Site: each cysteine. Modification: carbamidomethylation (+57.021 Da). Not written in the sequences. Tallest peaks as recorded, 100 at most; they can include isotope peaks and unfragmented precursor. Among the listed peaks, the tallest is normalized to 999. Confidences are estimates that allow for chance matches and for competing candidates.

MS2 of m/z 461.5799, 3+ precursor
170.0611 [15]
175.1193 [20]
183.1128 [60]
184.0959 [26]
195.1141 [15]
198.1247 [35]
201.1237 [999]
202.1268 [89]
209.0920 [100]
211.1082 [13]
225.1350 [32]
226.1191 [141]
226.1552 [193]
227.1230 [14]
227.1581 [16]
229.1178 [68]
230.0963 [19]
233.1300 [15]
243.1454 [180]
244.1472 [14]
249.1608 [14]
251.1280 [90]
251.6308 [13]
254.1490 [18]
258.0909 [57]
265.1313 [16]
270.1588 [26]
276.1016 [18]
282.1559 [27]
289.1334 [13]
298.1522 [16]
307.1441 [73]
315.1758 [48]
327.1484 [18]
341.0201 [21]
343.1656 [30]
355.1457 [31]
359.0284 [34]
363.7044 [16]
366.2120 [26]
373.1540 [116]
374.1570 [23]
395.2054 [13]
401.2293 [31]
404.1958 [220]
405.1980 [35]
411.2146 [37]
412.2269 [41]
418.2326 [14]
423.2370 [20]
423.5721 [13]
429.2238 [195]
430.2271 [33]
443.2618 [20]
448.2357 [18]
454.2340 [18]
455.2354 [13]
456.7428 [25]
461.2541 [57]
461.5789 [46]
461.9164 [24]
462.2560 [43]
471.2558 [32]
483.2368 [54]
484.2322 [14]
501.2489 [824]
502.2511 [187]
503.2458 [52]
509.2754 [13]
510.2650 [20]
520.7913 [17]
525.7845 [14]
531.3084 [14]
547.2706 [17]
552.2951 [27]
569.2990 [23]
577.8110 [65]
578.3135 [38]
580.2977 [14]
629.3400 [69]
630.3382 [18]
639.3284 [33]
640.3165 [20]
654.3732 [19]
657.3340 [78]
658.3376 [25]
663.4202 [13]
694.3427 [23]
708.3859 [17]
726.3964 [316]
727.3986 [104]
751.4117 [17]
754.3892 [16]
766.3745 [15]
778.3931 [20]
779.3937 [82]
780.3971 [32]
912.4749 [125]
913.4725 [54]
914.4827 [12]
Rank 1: DINKWPKPPCK
Match probability: 0.99
Calculated monoisotopic mass: 1381.7176 Da
From protein: Serine protease inhibitor Kazal-type 13 (SPINK13, A0A8U0MDQ3)
Measured neutral mass: 1381.718 Da
Assignments: PP internal (195.1141), a2 (201.1237), a2 isotope (202.1268), b2-H2O (211.1082), PK internal (226.1552), PK internal isotope (227.1581), b2 (229.1178), PC-CO internal (230.0963), NK internal (243.1454), NK internal isotope (244.1472), y4++ (251.1280), y4++ isotope (251.6308), PC internal (258.0909), y2-H2O (289.1334), y2 (307.1441), y5++ (315.1758), PPC internal (355.1457), y6++ (363.7044), y3 (404.1958), y3 isotope (405.1980), y10+++ (423.2370), y10+++ isotope (423.5721), NKW internal (429.2238), NKW internal isotope (430.2271), a4 (443.2618), b4-NH3 (454.2340), y7++ (456.7428), precursor+++ (461.5789), precursor+++ isotope (461.9164), b4 (471.2558), y4-H2O (483.2368), y4 (501.2489), y4 isotope (502.2511), y8++ (520.7913), y9-NH3++ (569.2990), y9++ (577.8110), y9++ isotope (578.3135), y5 (629.3400), y5 isotope (630.3382), b5-H2O (639.3284), b5 (657.3340), b5 isotope (658.3376), y6 (726.3964), y6 isotope (727.3986), b6 (754.3892), y7 (912.4749), y7 isotope (913.4725), y7 2nd isotope (914.4827)

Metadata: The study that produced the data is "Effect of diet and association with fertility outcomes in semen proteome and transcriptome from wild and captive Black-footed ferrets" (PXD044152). Sample source (organism): Mustela nigripes. Semen from wild and captive black-footed ferrets kept on different diets (wild prairie dog diet, control horsemeat diet, vitamin E supplemented diet, carcass diet) was profiled by proteomics and transcriptomics to explore links between diet, captivity and fertility. For proteomics, semen from animals of the same diet group was pooled because protein amounts were small. Experimental condition: material: semen (pooled by diet group); method: C18 nanoLC 60 min, Orbitrap Exploris 480, data-dependent acquisition. Protease: trypsin.